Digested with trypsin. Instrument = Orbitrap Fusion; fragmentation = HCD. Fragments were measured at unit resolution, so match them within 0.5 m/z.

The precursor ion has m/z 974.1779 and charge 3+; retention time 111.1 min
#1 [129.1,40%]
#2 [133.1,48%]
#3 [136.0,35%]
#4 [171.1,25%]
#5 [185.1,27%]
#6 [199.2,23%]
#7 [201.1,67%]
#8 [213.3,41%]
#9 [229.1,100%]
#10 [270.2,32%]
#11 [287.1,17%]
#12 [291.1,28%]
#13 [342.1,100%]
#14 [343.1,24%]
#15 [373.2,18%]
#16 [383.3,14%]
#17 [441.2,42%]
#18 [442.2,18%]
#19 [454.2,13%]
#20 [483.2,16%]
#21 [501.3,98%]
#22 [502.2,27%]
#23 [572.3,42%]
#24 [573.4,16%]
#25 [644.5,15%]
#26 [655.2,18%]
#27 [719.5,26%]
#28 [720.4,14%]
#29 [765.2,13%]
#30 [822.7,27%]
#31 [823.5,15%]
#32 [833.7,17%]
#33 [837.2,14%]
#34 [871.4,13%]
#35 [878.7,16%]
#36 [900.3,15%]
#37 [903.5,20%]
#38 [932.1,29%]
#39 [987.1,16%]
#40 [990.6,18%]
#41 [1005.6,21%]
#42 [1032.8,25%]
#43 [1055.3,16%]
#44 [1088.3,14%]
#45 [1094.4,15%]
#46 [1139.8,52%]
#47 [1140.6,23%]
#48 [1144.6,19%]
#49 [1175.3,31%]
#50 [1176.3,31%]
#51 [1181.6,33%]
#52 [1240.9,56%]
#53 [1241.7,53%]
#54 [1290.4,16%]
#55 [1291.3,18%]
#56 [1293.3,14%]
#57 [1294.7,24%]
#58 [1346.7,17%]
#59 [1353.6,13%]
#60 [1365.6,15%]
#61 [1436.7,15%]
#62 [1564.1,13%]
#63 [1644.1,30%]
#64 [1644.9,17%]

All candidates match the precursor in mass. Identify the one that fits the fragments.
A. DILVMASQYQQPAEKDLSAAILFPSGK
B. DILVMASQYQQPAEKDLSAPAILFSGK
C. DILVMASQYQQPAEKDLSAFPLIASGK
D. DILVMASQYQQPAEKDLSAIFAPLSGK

Choice D (DILVMASQYQQPAEKDLSAIFAPLSGK). Matches among the b and y ions: 14 for A, 15 for B, 15 for C and 17 for D.

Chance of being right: 99%
Assignments:
m/z 129.1: y1-H2O+
m/z 136.0: Imm-Y
m/z 201.1: a2+
m/z 229.1: b2+
m/z 291.1: y3+
m/z 342.1: b3+
m/z 441.2: b4+
m/z 483.2: y5-H2O+
m/z 501.3: y5+
m/z 502.2: y5+ M+1
m/z 572.3: y6+ or b5+
m/z 719.5: y7+
m/z 720.4: y7+ M+1
m/z 822.7: y16++
m/z 903.5: y9+
m/z 990.6: y10+
m/z 1139.8: y21++
m/z 1175.3: y22++ or b21++
m/z 1240.9: y23++
m/z 1290.4: y24++
m/z 1346.7: y13+ or y25++